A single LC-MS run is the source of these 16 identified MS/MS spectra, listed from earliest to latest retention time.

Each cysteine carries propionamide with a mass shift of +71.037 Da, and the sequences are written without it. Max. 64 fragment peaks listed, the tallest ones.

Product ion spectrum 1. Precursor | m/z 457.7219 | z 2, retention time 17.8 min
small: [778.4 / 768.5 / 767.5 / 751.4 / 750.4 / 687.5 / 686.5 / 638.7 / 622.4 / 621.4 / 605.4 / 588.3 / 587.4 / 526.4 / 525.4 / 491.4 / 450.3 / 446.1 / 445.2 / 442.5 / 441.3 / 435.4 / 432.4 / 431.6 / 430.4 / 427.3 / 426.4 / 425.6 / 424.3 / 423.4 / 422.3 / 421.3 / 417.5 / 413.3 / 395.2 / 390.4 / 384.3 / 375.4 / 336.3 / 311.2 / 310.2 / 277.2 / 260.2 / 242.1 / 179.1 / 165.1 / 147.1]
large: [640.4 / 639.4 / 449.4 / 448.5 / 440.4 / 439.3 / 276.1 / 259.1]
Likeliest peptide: FQNTNYK - 0.99
Formula: C41H59N11O13
Theoretical neutral mass: 913.4294 Da
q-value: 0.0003
Source protein: 1,4-alpha-glucan branching enzyme (glgB, Q182L3)
Stretches of unproven order: Y6-K7
What each peak is: 259.1 (b2-NH3+), 276.1 (b2+), 310.2 (y2+), 384.3 (y6++), 390.4 (b3+), 424.3 (y3+), 448.5 (p-H2O++), 525.4 (y4+), 526.4 (y4+ isotope), 621.4 (y5-H2O+), 622.4 (y5-NH3+), 639.4 (y5+), 640.4 (y5+ isotope), 767.5 (y6+)

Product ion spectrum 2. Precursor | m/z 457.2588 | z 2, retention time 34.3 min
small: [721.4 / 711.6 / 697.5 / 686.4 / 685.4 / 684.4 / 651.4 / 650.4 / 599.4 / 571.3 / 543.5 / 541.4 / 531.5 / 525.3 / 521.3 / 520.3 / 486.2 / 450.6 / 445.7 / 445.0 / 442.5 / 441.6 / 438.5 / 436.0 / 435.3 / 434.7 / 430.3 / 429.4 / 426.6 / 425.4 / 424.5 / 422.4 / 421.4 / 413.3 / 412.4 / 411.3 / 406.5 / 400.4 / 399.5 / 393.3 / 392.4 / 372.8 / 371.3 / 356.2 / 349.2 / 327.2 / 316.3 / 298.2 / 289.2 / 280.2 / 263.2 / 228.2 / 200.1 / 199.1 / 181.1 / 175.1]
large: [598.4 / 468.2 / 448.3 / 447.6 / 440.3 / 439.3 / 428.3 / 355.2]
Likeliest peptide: ESVGIGPVR - 0.99
Formula: C39H68N12O13
Theoretical neutral mass: 912.5029 Da
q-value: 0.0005
Source protein: Formate dehydrogenase-H (Selenocysteine) (fdhF, Q180G2)
Stretches of unproven order: E1-S2, P7-R9
What each peak is: 298.2 (b3-H2O+), 349.2 (y7++), 355.2 (b4-H2O+), 371.3 (y3+), 428.3 (y4+), 429.4 (y4+ isotope), 448.3 (p-H2O++), 468.2 (b5-H2O+), 486.2 (b5+), 525.3 (b6-H2O+), 541.4 (y5+), 598.4 (y6+), 599.4 (y6+ isotope), 697.5 (y7+), 721.4 (b8-H2O+)

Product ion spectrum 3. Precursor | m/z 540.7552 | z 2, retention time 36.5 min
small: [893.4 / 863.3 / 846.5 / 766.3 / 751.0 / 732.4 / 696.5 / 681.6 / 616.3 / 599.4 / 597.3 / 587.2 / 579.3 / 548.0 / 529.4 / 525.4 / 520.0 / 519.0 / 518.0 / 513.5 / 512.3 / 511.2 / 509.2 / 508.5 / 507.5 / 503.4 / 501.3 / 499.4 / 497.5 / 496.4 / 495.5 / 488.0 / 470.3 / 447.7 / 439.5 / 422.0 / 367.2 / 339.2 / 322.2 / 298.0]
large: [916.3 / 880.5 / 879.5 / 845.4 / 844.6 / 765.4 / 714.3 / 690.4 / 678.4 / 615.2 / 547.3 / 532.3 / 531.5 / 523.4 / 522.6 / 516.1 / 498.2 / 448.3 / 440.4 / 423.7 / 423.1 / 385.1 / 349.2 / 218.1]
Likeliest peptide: EADSMVVMAK - 0.99
Formula: C44H77N11O16S2
Theoretical neutral mass: 1079.4991 Da
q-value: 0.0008
Source protein: Proline--tRNA ligase 2 (proS2, Q18CD7)
Stretches of unproven order: E1-A2, A9-K10
What each peak is: 218.1 (y2+), 298.0 (b3-H2O+), 349.2 (y3+), 385.1 (b4-H2O+), 448.3 (y4+), 531.5 (p-H2O++), 547.3 (y5+), 615.2 (b6-H2O+), 616.3 (b6-H2O+ isotope), 678.4 (y6+), 732.4 (b7+), 765.4 (y7+), 766.3 (y7+ isotope), 845.4 (b8-H2O+), 846.5 (b8-H2O+ isotope), 863.3 (b8+), 880.5 (y8+)

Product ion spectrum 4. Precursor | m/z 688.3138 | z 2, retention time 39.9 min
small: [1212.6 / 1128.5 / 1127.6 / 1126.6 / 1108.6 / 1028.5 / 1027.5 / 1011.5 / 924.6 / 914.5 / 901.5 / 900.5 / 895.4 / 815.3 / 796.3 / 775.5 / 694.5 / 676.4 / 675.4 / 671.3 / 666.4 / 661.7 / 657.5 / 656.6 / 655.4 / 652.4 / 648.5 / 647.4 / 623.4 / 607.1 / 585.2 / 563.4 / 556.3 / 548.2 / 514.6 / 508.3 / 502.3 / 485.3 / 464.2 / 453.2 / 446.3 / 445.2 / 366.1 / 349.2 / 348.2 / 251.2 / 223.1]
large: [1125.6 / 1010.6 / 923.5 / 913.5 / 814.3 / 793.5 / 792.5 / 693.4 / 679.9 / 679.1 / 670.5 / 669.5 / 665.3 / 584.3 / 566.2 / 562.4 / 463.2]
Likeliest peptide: YSDSMVMVNTTK - 0.99
Formula: C57H94N14O21S2
Theoretical neutral mass: 1374.6159 Da
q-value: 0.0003
Source protein: Polyribonucleotide nucleotidyltransferase (pnp, Q18BI4)
Stretches of unproven order: Y1-S2, T11-K12
What each peak is: 223.1 (a2+), 251.2 (b2+), 348.2 (b3-H2O+), 349.2 (y3+), 366.1 (b3+), 445.2 (y4-H2O+), 446.3 (y4-NH3+), 453.2 (b4+), 463.2 (y4+), 464.2 (y4+ isotope), 556.3 (a5+), 562.4 (y5+), 566.2 (b5-H2O+), 584.3 (b5+), 585.2 (b5+ isotope), 655.4 (a6+), 665.3 (b6-H2O+), 666.4 (b6-H2O+ isotope), 675.4 (y6-H2O+), 676.4 (y6-NH3+), 679.1 (p-H2O++), 693.4 (y6+), 694.5 (y6+ isotope), 775.5 (y7-NH3+), 792.5 (y7+), 793.5 (y7+ isotope), 796.3 (b7-H2O+), 814.3 (b7+), 815.3 (b7+ isotope), 895.4 (b8-H2O+), 913.5 (b8+), 914.5 (b8+ isotope), 923.5 (y8+), 924.6 (y8+ isotope), 1010.6 (y9+), 1011.5 (y9+ isotope), 1027.5 (b9+), 1028.5 (b9+ isotope), 1108.6 (y10-NH3+), 1125.6 (y10+), 1126.6 (y10+ isotope), 1128.5 (b10+)

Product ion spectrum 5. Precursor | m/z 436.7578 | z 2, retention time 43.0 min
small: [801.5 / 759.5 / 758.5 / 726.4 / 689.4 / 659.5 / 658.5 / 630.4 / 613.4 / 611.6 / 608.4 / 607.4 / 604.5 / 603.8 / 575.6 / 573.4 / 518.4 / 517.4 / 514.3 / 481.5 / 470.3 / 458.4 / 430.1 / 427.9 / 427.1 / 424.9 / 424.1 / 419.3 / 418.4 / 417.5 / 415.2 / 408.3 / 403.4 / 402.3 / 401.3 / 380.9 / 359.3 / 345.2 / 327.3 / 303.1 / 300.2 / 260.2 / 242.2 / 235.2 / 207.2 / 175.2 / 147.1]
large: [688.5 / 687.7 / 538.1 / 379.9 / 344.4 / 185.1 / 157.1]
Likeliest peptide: ALDDVVIK - 0.99
Formula: C39H69N9O13
Theoretical neutral mass: 871.5015 Da
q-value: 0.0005
Source protein: Pyruvate, phosphate dikinase (ppdK, Q181Z4)
Stretches of unproven order: D4-V5
What each peak is: 157.1 (a2+), 185.1 (b2+), 300.2 (b3+), 359.3 (y3+), 401.3 (y7++), 427.9 (p-H2O++), 573.4 (y5+), 613.4 (b6+), 688.5 (y6+), 689.4 (y6+ isotope), 726.4 (b7+)

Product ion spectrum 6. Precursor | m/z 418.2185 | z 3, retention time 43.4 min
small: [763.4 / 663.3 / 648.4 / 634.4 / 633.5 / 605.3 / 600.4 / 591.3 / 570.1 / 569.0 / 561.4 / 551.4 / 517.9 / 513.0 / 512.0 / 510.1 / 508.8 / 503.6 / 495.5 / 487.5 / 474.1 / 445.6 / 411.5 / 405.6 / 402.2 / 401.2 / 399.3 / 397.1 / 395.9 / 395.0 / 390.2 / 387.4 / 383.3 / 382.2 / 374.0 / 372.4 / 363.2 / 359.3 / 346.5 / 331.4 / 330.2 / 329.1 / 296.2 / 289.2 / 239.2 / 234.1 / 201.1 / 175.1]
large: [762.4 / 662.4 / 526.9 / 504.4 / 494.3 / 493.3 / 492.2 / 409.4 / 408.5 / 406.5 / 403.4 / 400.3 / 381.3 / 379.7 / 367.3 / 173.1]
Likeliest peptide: SIKEFGVEESK - 0.99
Formula: C55H89N13O20
Theoretical neutral mass: 1251.6347 Da
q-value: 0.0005
Source protein: Aldehyde-alcohol dehydrogenase (adhE1, Q184F6)
Stretches of unproven order: S1-I2, E4-F5, S10-K11
What each peak is: 173.1 (a2+), 201.1 (b2+), 234.1 (y2+), 296.2 (y5++), 329.1 (b3+), 363.2 (y3+), 381.3 (b7++), 492.2 (y4+), 493.3 (y4+ isotope), 526.9 (y9++), 591.3 (y5+), 605.3 (b5+), 648.4 (y6+), 662.4 (b6+), 663.3 (b6+ isotope)

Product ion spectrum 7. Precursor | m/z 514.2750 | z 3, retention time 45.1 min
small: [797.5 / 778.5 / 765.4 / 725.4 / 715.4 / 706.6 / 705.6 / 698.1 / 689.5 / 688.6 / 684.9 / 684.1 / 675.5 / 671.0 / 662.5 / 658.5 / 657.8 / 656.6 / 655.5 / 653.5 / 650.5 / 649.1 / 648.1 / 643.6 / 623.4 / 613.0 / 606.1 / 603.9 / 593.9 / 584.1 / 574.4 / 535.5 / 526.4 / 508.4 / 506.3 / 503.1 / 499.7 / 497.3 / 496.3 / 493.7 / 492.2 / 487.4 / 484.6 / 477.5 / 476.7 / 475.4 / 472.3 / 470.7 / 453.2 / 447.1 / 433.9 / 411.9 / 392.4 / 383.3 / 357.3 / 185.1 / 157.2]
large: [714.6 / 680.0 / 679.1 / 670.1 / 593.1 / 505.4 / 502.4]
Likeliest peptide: LAGDDRHTTSVAVAK - 0.99
Formula: C64H109N21O23
Theoretical neutral mass: 1539.8005 Da
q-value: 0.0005
Source protein: Cell wall binding protein cwp2 (cwp2, Q183M5)
Stretches of unproven order: R6-H7, V11-V13, A14-K15
What each peak is: 157.2 (a2+), 185.1 (b2+), 383.3 (b7++), 476.7 (y14+++), 487.4 (y5+), 508.4 (p-H2O+++), 535.5 (y10++), 574.4 (y6+), 593.1 (y11++), 650.5 (y12++), 662.5 (b13++), 670.1 (y13-H2O++), 675.5 (y7+), 679.1 (y13++), 714.6 (y14++), 765.4 (b7+)

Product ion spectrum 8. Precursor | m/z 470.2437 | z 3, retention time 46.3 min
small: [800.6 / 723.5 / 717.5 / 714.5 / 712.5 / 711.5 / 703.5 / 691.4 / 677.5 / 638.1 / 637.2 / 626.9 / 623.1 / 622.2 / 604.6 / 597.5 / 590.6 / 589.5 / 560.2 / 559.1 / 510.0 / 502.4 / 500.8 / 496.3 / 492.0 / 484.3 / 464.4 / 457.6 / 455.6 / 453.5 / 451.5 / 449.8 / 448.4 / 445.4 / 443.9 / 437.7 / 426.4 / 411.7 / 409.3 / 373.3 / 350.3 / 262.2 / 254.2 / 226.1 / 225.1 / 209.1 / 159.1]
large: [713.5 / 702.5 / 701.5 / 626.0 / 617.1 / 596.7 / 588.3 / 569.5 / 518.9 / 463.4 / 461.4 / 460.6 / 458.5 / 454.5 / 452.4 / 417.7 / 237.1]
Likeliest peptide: GTLTEPGKESPHR - 0.99
Formula: C59H97N19O21
Theoretical neutral mass: 1407.7106 Da
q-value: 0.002
Source protein: Glutamine--tRNA ligase (glnS, Q188C8)
Stretches of unproven order: G1-T2, P6-E9, P11-R13
What each peak is: 159.1 (b2+), 254.2 (b3-H2O+), 373.3 (b4+), 409.3 (y3+), 417.7 (y11+++), 454.5 (y8++), 496.3 (y4+), 500.8 (b10++), 502.4 (b5+), 510.0 (y9-H2O++), 518.9 (y9++), 569.5 (y10++), 626.0 (y11++)

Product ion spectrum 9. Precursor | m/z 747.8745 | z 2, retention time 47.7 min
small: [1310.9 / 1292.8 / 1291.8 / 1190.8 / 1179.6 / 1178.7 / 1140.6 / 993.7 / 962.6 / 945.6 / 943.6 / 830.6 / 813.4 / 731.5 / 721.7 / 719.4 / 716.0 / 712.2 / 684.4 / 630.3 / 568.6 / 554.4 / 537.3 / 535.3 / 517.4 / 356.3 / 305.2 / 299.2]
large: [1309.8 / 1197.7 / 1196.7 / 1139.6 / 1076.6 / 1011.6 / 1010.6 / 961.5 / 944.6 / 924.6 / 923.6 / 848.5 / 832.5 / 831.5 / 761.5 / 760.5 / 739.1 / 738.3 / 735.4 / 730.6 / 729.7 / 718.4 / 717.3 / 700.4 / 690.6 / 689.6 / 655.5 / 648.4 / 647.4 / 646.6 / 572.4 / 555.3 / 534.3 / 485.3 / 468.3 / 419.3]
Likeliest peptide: ANLGESYIIDNTGK - 0.99
Formula: C64H103N17O24
Theoretical neutral mass: 1493.7362 Da
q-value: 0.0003
Source protein: Cell wall binding protein cwp13 (cwp13, Q186V9)
Stretches of unproven order: A1-N2, G13-K14
What each peak is: 299.2 (b3+), 305.2 (y3+), 356.3 (b4+), 419.3 (y4+), 468.3 (b5-NH3+), 485.3 (b5+), 517.4 (y5-NH3+), 534.3 (y5+), 535.3 (y5+ isotope), 554.4 (b6-H2O+), 555.3 (b6-NH3+), 572.4 (b6+), 630.3 (y6-NH3+), 647.4 (y6+), 648.4 (y6+ isotope), 655.5 (y12++), 718.4 (b7-NH3+), 719.4 (b7-NH3+ isotope), 735.4 (b7+), 739.1 (p-H2O++), 760.5 (y7+), 761.5 (y7+ isotope), 831.5 (b8-NH3+), 832.5 (b8-NH3+ isotope), 848.5 (b8+), 923.6 (y8+), 924.6 (y8+ isotope), 943.6 (b9-H2O+), 944.6 (b9-NH3+), 945.6 (b9-NH3+ isotope), 961.5 (b9+), 962.6 (b9+ isotope), 993.7 (y9-NH3+), 1010.6 (y9+), 1011.6 (y9+ isotope), 1076.6 (b10+), 1139.6 (y10+), 1140.6 (y10+ isotope), 1178.7 (y11-H2O+), 1196.7 (y11+), 1197.7 (y11+ isotope), 1291.8 (b12+), 1292.8 (b12+ isotope), 1309.8 (y12+), 1310.9 (y12+ isotope)

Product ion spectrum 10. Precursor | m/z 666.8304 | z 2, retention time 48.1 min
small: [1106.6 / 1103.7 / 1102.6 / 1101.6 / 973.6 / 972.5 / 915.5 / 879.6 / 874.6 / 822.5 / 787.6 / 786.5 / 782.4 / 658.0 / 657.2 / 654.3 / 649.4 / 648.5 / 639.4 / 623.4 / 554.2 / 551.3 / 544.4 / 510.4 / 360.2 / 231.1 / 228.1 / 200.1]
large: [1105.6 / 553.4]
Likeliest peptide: NIPEGGTLGFDGR - 0.90
Formula: C57H89N17O20
Theoretical neutral mass: 1331.6470 Da
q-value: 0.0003
Source protein: Peptidase, M24 family (CD630_22610, Q185D0)
Stretches of unproven order: N1-I2, P3-L8, G9-D11, G12-R13
What each peak is: 544.4 (y11-H2O++), 553.4 (y11++), 658.0 (p-H2O++), 782.4 (b8+), 1101.6 (b11+), 1102.6 (b11+ isotope), 1105.6 (y11+), 1106.6 (y11+ isotope)

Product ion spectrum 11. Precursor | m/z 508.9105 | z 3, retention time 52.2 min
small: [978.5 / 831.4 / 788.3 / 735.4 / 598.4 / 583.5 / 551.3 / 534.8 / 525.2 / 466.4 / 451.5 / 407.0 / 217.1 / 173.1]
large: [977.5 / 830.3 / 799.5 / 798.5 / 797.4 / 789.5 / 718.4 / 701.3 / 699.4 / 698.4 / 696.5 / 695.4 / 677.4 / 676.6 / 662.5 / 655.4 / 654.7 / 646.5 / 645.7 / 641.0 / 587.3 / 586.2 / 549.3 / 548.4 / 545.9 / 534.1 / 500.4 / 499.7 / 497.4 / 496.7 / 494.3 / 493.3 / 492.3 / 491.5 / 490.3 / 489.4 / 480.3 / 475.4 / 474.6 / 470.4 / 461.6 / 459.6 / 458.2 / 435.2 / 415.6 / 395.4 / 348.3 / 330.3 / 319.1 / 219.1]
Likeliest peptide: SELQGADEFLNSSK - 0.99
Formula: C64H101N17O26
Theoretical neutral mass: 1523.7104 Da
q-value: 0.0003
Source protein: Cell surface protein cwp84 (cwp84, Q183M1)
Stretches of unproven order: S1-E2, G5-A6, N11-K14
What each peak is: 217.1 (b2+), 330.3 (b3+), 348.3 (y6++), 435.2 (y4+), 458.2 (b4+), 470.4 (y8++), 489.4 (b9++), 545.9 (b10++), 548.4 (y5+), 549.3 (y5+ isotope), 586.2 (b6+), 587.3 (b6+ isotope), 598.4 (y11++), 695.4 (y6+), 696.5 (y6+ isotope), 701.3 (b7+), 830.3 (b8+), 831.4 (b8+ isotope), 977.5 (b9+), 978.5 (b9+ isotope)

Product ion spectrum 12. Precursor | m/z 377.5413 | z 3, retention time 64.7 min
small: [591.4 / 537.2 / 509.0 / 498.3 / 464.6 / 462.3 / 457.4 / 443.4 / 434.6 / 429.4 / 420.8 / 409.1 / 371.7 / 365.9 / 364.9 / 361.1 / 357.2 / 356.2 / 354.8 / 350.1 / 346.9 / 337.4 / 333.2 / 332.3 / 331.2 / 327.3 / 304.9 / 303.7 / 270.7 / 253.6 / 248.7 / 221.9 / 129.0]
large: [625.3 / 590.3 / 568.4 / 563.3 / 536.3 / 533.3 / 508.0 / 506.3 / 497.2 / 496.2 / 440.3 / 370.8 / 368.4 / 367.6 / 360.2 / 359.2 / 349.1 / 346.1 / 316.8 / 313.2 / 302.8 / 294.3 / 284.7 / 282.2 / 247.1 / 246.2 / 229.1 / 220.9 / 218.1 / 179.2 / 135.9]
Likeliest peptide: RGLIQGMEAR - 0.99
Formula: C46H83N17O14S
Theoretical neutral mass: 1129.6026 Da
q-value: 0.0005
Source protein: Elongation factor G (fusA, Q18CF4)
Stretches of unproven order: R1-L3, M7-E8, A9-R10
What each peak is: 220.9 (b4++), 229.1 (y2-NH3+), 246.2 (y2+), 282.2 (y5++), 284.7 (b5++), 313.2 (b6++), 327.3 (b3+), 346.1 (y6++), 357.2 (y3-H2O+), 440.3 (b4+), 443.4 (b8++), 506.3 (y4+), 563.3 (y5+), 568.4 (b5+), 625.3 (b6+)

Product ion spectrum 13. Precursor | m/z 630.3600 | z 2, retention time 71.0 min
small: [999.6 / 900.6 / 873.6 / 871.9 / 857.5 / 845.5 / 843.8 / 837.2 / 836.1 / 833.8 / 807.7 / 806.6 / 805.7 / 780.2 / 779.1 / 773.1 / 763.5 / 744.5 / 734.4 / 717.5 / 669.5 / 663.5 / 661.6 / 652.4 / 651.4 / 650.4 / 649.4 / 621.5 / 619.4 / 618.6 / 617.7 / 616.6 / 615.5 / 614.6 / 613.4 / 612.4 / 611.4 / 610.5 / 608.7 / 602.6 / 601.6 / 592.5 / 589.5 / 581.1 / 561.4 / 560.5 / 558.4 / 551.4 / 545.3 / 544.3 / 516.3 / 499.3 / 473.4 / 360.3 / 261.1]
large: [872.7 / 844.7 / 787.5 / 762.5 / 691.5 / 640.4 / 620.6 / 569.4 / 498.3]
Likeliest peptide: LFVLFAAPPER - 0.99
Formula: C62H94N14O14
Theoretical neutral mass: 1258.7074 Da
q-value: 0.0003
Source protein: Leucine--tRNA ligase (leuS, Q182K8)
Stretches of unproven order: L1-F2, P8-R11
What each peak is: 261.1 (b2+), 360.3 (b3+), 473.4 (b4+), 498.3 (y4+), 499.3 (y4+ isotope), 551.4 (y5-H2O+), 569.4 (y5+), 592.5 (a5+), 620.6 (b5+), 640.4 (y6+), 663.5 (a6+), 691.5 (b6+), 734.4 (a7+), 744.5 (b7-H2O+), 762.5 (b7+), 763.5 (b7+ isotope), 787.5 (y7+), 900.6 (y8+), 999.6 (y9+)

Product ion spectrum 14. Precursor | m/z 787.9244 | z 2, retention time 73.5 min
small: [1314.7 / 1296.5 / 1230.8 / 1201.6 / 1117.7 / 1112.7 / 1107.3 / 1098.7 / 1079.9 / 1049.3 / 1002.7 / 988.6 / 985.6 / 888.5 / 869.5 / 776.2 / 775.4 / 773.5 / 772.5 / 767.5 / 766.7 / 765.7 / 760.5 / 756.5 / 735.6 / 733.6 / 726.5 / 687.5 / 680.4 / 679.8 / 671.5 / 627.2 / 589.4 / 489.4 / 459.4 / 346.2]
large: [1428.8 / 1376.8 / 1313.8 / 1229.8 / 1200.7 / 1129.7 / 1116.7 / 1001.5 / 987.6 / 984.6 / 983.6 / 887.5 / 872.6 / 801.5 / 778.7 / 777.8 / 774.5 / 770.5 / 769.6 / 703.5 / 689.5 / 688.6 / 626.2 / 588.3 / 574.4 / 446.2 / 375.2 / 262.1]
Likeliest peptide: VVFLEDALNQAIDK - 0.99
Formula: C71H115N17O23
Theoretical neutral mass: 1573.8352 Da
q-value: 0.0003
Source protein: Arginine--tRNA ligase (argS, Q189Q7)
Stretches of unproven order: none
What each peak is: 262.1 (y2+), 346.2 (b3+), 375.2 (y3+), 446.2 (y4+), 459.4 (b4+), 574.4 (y5+), 588.3 (b5+), 589.4 (b5+ isotope), 671.5 (y6-NH3+), 688.6 (y6+), 689.5 (y6+ isotope), 703.5 (b6+), 756.5 (b7-H2O+), 774.5 (b7+), 775.4 (b7+ isotope), 778.7 (p-H2O++), 801.5 (y7+), 869.5 (b8-H2O+), 872.6 (y8+), 887.5 (b8+), 888.5 (b8+ isotope), 983.6 (b9-H2O+), 984.6 (b9-NH3+), 985.6 (b9-NH3+ isotope), 987.6 (y9+), 988.6 (y9+ isotope), 1001.5 (b9+), 1098.7 (y10-H2O+), 1112.7 (b10-NH3+), 1116.7 (y10+), 1117.7 (y10+ isotope), 1129.7 (b10+), 1200.7 (b11+), 1201.6 (b11+ isotope), 1229.8 (y11+), 1230.8 (y11+ isotope), 1313.8 (b12+), 1314.7 (b12+ isotope), 1376.8 (y12+), 1428.8 (b13+)

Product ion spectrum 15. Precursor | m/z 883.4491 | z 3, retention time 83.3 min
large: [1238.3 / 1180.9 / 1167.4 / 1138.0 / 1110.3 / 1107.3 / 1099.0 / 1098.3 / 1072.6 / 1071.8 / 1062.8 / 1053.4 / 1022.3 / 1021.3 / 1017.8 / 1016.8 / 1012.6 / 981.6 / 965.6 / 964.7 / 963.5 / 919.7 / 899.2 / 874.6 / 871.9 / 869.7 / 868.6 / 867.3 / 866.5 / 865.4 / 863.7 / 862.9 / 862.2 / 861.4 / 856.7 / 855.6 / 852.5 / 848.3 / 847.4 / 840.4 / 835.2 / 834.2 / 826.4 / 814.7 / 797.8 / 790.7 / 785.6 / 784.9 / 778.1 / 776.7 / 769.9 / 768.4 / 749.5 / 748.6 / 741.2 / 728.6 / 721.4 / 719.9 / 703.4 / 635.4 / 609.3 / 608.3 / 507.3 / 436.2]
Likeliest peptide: ALELNNWLEKDELVEMLTAFNR - 0.90
Formula: C118H186N30O37S
Theoretical neutral mass: 2647.3316 Da
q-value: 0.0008
Source protein: Glycine--tRNA ligase beta subunit (glyS, Q182B8)
Stretches of unproven order: A1-E12, N21-R22
What each peak is: 436.2 (y3+), 507.3 (y4+), 608.3 (y5+), 609.3 (y5+ isotope), 703.4 (y6-H2O+ or y17+++), 721.4 (y6+), 728.6 (b12++), 784.9 (b13++), 852.5 (y7+), 899.2 (b15++), 963.5 (y8-H2O+), 964.7 (b16++), 981.6 (y8+), 1021.3 (b17++), 1062.8 (b18-H2O++), 1071.8 (b18++), 1098.3 (b19-H2O++), 1107.3 (b19++), 1180.9 (b20++)

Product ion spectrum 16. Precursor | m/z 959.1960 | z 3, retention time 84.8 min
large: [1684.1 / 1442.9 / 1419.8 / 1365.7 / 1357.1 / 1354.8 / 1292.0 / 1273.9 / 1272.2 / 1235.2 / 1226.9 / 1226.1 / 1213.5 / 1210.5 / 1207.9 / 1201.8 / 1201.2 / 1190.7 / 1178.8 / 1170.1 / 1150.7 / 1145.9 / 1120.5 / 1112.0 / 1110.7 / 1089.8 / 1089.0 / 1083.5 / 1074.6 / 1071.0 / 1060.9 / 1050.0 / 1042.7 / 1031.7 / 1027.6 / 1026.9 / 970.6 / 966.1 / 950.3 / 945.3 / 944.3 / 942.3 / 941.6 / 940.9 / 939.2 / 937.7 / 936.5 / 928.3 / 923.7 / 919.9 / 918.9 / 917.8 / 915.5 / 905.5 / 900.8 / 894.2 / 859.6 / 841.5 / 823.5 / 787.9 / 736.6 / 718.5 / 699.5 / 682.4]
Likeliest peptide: ENNVEIPYEIAGLLLSAILSDTLLFK - 0.99
Formula: C133H215N29O41
Theoretical neutral mass: 2874.5630 Da
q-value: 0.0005
Source protein: inorganic diphosphatase (ppaC, Q18D73)
Stretches of unproven order: E1-V4, P7-L13, A17-I18, D21-T22
What each peak is: 682.4 (b6-NH3+), 699.5 (b6+), 718.5 (y6-H2O+), 736.6 (y6+), 823.5 (y7+), 936.5 (y8+), 941.6 (b8-H2O+), 950.3 (y18-H2O++), 970.6 (b18++), 1026.9 (b19++), 1071.0 (b20++), 1120.5 (y10+), 1145.9 (y21++), 1178.8 (b22++), 1190.7 (y11-NH3+), 1207.9 (y11+), 1210.5 (y22++), 1235.2 (b23++), 1292.0 (b24++), 1365.7 (b25++), 1442.9 (b13+)

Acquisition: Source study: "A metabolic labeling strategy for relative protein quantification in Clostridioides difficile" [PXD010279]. The sample was taken from Clostridioides difficile 630. Experimental condition: strain: 630Δerm; material: cells; extract: cytosolic protein fraction; medium: brain heart infusion (BHI) complex medium; time: late exponential phase; internal standard: 15N-labelled cells grown on 15N-CDCM. Proteins were cut into peptides with trypsin. Instrument: LTQ Orbitrap Velos; fragmentation: CID. Fragment masses are of low resolution, good to about 0.5 m/z.